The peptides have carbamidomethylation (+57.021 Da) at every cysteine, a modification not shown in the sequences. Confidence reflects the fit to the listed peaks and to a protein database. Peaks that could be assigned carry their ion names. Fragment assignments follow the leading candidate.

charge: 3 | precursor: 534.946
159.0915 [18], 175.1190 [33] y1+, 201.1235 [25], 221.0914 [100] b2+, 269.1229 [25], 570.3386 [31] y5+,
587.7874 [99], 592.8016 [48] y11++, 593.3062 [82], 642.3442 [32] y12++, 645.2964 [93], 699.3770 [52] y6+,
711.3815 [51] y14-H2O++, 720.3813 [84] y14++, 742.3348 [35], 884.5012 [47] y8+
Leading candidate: YGVVDGQGKEVQAPR - near certain
Mods: none | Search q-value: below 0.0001 | Observed mass: 1601.816 Da | Order not shown by the fragments: D5-Q7, G8-K9, V11-P14

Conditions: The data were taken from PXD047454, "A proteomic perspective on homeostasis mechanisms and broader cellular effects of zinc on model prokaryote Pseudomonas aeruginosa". Sampled organism(s): Pseudomonas aeruginosa PAO1. Proteomic study of how zinc availability affects Pseudomonas aeruginosa, comparing cultures grown in M9 minimal medium with or without 14.2 µM added Zn2+. Strain MPAO1 and a cntM knockout unable to make the zinc-complexing metabolite pseudopaline were used, with biological triplicates analysed by both DDA and DIA. Sample conditions: material: cells; medium: M9 minimal medium; time: 16 h (mid-log phase). The proteins had been digested by trypsin. Instrument: Q Exactive.